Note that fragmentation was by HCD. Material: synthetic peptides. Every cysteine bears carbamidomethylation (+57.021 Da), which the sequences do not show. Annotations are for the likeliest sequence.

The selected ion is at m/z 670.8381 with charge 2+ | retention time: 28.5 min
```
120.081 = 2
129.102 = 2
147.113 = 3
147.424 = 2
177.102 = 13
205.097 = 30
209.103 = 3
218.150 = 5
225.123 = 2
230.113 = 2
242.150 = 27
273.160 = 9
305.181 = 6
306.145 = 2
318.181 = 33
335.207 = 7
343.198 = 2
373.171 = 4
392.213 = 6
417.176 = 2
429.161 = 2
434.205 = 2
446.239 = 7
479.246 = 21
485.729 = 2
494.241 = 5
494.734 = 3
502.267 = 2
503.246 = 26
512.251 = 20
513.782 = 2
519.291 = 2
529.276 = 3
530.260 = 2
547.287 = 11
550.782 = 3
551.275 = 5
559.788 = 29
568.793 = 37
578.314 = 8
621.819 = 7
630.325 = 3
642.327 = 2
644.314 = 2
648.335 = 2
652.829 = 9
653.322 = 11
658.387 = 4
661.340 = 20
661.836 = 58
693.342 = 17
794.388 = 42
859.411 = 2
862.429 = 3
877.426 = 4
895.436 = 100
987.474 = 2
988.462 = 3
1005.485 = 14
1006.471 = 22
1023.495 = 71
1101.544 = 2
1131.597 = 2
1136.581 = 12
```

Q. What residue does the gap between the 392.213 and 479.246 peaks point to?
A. The spacing comes out at 87.033. That corresponds to serine (S), residue mass 87.032.

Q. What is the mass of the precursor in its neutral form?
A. First m/z − 1.00728, then × 2: 1339.662 Da.

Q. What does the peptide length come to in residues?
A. 13 amino acid residues.

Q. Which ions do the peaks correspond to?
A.
m/z 147.113: y1 +K
m/z 218.150: y2 +A
m/z 305.181: y3 +S
m/z 392.213: y4 +S
m/z 479.246: y5 +S
m/z 578.314: y6 +V
m/z 693.342: y7 +D
m/z 794.388: y8 +T
m/z 895.436: y9 +T
m/z 1023.495: y10 +Q
m/z 512.251: y10++
m/z 1136.581: y11 +I
m/z 568.793: y11++
m/z 642.327: y12++ +F
m/z 205.097: b2 +GF
m/z 318.181: b3 +I
m/z 446.239: b4 +Q
m/z 547.287: b5 +T
m/z 648.335: b6 +T
m/z 862.429: b8 +DV
m/z 129.102: y1-H2O
m/z 877.426: y9-H2O
m/z 1005.485: y10-H2O
m/z 1006.471: y10-NH3
m/z 503.246: y10-H2O++
m/z 559.788: y11-H2O++
m/z 529.276: b5-H2O
m/z 530.260: b5-NH3
m/z 630.325: b6-H2O
m/z 177.102: a2
m/z 519.291: a5
m/z 661.836: precursor-H2O++
m/z 230.113: internal QT
m/z 242.150: internal IQ
m/z 343.198: internal IQT
m/z 120.081: immonium F

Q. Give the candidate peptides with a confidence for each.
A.
1. GFIQTTDVSSSAK (0.99)

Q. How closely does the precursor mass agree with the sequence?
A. Calculation gives m/z 670.8383, hence an error of -0.2 ppm.

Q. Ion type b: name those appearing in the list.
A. b2, b3, b4, b5, b6 and b8.

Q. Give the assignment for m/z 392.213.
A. At m/z 392.213 the ion is y4, which denotes the last 4 residues (SSAK), charge 1+.